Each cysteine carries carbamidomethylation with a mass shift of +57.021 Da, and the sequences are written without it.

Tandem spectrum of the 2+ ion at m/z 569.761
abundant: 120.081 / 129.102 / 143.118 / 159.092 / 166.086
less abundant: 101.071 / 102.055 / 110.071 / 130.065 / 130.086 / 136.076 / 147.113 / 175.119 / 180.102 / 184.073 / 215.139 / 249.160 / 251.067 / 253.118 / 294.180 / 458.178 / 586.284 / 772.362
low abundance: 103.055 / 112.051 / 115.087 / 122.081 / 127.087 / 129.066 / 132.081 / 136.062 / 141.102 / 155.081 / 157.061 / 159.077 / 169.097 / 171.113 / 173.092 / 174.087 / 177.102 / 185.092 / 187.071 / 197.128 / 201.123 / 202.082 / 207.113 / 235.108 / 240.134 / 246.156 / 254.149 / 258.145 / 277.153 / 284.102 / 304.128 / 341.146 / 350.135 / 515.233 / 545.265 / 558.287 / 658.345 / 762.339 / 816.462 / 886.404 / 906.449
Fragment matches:
m/z 166.086: y1 +F
m/z 253.118: y2 +S
m/z 258.145: b2 +KE
m/z 586.284: b6
m/z 772.362: b7 +W
m/z 886.404: b8 +N
m/z 235.108: y2-H2O
m/z 350.135: y3-NH3
m/z 240.134: b2-H2O
m/z 558.287: a6
m/z 102.055: immonium E
m/z 120.081: immonium F
m/z 159.092: immonium W
Assignment: KEAEGAWNSF
Assignment confidence: firm, 99%
Modified residues: none
Calculated mass: 1137.5091 Da
Matched intensity: 31%
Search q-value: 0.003
Source protein: PsbP C-terminal domain-containing protein (D9Q98_003781, A0A9D4YXG9)
Location: 237-246
Taxon: Chlorella vulgaris
Observed mass: 1137.507 Da
Termini: one end was not made by the enzyme

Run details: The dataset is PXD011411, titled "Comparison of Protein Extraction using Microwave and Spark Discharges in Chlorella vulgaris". Source species: Chlorella vulgaris. The study compares protein extraction from the green alga Chlorella vulgaris by classical microwave treatment and by a self-developed spark discharge (plasma), and looks at protein modifications to judge which method is gentler. Proteins were recovered from the supernatant and the pellet, processed either directly after treatment or after 2 h incubation on ice. Protease for the digest: trypsin. MS/MS on Q Exactive, fragmentation by HCD.